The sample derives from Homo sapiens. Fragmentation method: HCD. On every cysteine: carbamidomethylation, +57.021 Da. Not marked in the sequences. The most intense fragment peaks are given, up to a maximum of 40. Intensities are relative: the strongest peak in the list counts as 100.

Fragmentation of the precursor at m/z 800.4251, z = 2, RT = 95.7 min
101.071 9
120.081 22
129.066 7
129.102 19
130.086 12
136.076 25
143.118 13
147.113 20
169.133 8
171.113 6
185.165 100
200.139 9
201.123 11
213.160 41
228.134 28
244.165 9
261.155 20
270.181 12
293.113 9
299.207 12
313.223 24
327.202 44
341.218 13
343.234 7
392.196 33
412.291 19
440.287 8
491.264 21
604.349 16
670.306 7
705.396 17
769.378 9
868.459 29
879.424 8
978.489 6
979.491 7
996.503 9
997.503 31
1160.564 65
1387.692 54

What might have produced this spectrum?
VLGGIYEYTLVMNK (high, 99%)

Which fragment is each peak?
147.113: y1; 261.155: y2; 392.196: y3; 491.264: y4; 604.349: y5; 705.396: y6; 868.459: y7; 997.503: y8; 1160.564: y9; 1387.692: y12; 213.160: b2; 270.181: b3; 327.202: b4; 440.287: b5; 996.503: b9; 129.102: y1-H2O; 130.086: y1-NH3; 979.491: y8-H2O; 978.489: b9-H2O; 185.165: a2; 299.207: a4; 412.291: a5; 143.118: int(LG-CO); 171.113: int(LG); 228.134: int(LGG); 293.113: int(YE); 341.218: int(LGGI); 136.076: immonium Y

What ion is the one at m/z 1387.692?
Peak m/z 1387.692 -> y12: the last 12 residues (GGIYEYTLVMNK), charge 1+.